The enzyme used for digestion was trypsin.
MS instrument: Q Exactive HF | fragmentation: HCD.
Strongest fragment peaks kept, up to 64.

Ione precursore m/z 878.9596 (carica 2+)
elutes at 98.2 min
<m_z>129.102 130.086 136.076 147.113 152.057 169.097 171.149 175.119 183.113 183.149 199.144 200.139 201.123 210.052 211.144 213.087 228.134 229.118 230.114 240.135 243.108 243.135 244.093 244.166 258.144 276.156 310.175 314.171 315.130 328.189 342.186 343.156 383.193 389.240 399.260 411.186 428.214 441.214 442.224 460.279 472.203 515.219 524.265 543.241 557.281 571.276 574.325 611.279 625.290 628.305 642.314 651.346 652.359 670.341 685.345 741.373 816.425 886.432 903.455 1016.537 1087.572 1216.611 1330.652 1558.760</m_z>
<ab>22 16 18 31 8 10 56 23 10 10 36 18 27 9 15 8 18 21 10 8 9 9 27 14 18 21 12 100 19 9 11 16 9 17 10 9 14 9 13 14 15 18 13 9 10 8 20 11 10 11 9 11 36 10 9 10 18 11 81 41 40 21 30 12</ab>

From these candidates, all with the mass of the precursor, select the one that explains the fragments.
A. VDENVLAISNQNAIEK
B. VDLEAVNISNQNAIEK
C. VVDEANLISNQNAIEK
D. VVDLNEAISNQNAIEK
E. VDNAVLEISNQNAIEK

Candidate D.

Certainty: near certain, 99%
Labelled peaks: {"y1-H2O": 129.102, "y1-NH3": 130.086, "y1": 147.113, "a2": 171.149, "internal IS-H2O": 183.113, "b2": 199.144, "internal LN-CO": 200.139, "internal IS": 201.123, "internal LN": 228.134, "internal DL": 229.118, "internal NQ": 243.108, "internal IE": 243.135, "internal NE": 244.093, "y2-H2O": 258.144, "y2": 276.156, "b3": 314.171, "internal NEA": 315.130, "internal VDL": 328.189, "y3": 389.240, "internal LNEA": 428.214, "y4": 460.279, "internal DLNE": 472.203, "b5-NH3": 524.265, "y5": 574.325, "b6": 670.341, "y6-NH3": 685.345, "b7": 741.373, "y7": 816.425, "y8-NH3": 886.432, "y8": 903.455, "y9": 1016.537, "y10": 1087.572, "y11": 1216.611, "y12": 1330.652, "y14": 1558.760}